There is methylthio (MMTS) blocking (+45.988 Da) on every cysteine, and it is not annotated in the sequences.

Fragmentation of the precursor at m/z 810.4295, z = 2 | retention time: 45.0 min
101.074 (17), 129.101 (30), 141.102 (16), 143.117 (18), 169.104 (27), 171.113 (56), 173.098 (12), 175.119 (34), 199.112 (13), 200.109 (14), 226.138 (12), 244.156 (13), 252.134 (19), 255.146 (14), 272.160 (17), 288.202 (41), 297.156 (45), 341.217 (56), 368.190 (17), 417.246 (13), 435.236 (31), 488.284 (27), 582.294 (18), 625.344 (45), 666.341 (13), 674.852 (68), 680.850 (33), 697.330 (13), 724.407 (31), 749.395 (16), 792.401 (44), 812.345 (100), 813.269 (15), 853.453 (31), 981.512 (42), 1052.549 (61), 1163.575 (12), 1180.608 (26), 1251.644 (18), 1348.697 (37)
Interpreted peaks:
| m/z | ion |
|---|---|
| 143.117 | a2 |
| 171.113 | b2 |
| 175.119 | y1 |
| 272.160 | b3 |
| 288.202 | y2 |
| 297.156 | int(PAQ) |
| 368.190 | int(PAQA) |
| 417.246 | y3 |
| 488.284 | y4 |
| 582.294 | y10-NH3 2+ |
| 625.344 | y5 |
| 666.341 | y12-NH3 2+ |
| 674.852 | y12 2+ |
| 724.407 | y6 |
| 749.395 | b8-H2O |
| 853.453 | y7 |
| 981.512 | y8 |
| 1052.549 | y9 |
| 1163.575 | y10-NH3 |
| 1180.608 | y10 |
| 1251.644 | y11 |
| 1348.697 | y12 |
Suggested sequence: VATPAQAQEVHAELR (secure)
Mods: none; Molecular formula: C69H114N22O23; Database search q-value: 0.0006; Neutral mass: 1618.844 Da; Order not shown by the fragments: V1-A2

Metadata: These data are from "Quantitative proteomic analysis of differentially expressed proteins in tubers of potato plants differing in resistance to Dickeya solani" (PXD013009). Sample origin: Solanum tuberosum. Sample conditions: material: tuber tissue. Digestion was done with trypsin. Instrument used: Q Exactive.